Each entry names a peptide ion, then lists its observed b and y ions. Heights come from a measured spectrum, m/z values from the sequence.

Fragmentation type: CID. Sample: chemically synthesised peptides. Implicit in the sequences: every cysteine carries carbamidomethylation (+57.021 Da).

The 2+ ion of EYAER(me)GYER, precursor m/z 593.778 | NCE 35
175.119 ... 12 (y1)
293.113 ... 3 (b2)
304.162 ... 3 (y2)
332.158 ... 1 (b5^2+)
347.685 ... 45 (y5^2+)
364.150 ... 2 (b3)
412.206 ... 2 (y6^2+)
447.725 ... 5 (y7^2+)
467.225 ... 4 (y3)
493.193 ... 2 (b4)
506.722 ... 5 (b8^2+)
524.246 ... 44 (y4)
529.257 ... 100 (y8^2+)
663.310 ... 9 (b5)
694.363 ... 2 (y5)
720.331 ... 3 (b6)
883.394 ... 10 (b7)
1012.437 ... 49 (b8)

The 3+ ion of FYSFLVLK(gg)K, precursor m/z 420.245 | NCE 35
147.113 ... 2 (y1)
251.671 ... 20 (y3^2+)
301.205 ... 18 (y4^2+)
311.139 ... 18 (b2)
357.747 ... 4 (y5^2+)
389.251 ... 32 (y2)
398.171 ... 3 (b3)
431.281 ... 3 (y6^2+)
474.797 ... 55 (y7^2+)
502.335 ... 100 (y3)
545.239 ... 9 (b4)
556.811 ... 10 (b8^2+)
601.403 ... 33 (y4)
658.324 ... 41 (b5)
714.487 ... 8 (y5)
757.392 ... 12 (b6)
948.588 ... 3 (y7)

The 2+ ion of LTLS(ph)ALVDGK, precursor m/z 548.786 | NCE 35
204.134 ... 53 (y2)
215.139 ... 48 (b2)
266.160 ... 3 (y5^2+)
319.161 ... 91 (y3)
328.223 ... 1 (b3)
385.178 ... 3 (y7^2+)
418.230 ... 77 (y4)
441.720 ... 59 (y8^2+)
492.244 ... 29 (y9^2+)
495.221 ... 7 (b4)
531.314 ... 100 (y5)
566.259 ... 8 (b5)
602.351 ... 31 (y6)
679.343 ... 15 (b6)
769.349 ... 58 (y7)
778.411 ... 13 (b7)
882.433 ... 91 (y8)
893.438 ... 31 (b8)
950.459 ... 3 (b9)
983.481 ... 15 (y9)

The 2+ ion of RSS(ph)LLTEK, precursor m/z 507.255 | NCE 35
147.113 ... 9 (y1)
244.140 ... 37 (b2)
245.647 ... 3 (y4^2+)
262.615 ... 2 (b4^2+)
276.155 ... 24 (y2)
302.189 ... 14 (y5^2+)
377.203 ... 100 (y3)
385.688 ... 2 (y6^2+)
411.139 ... 8 (b3)
429.204 ... 4 (y7^2+)
434.202 ... 16 (b7^2+)
490.287 ... 40 (y4)
524.223 ... 2 (b4)
603.371 ... 93 (y5)
637.307 ... 97 (b5)
738.355 ... 9 (b6)
770.370 ... 59 (y6)
857.402 ... 1 (y7)
867.397 ... 37 (b7)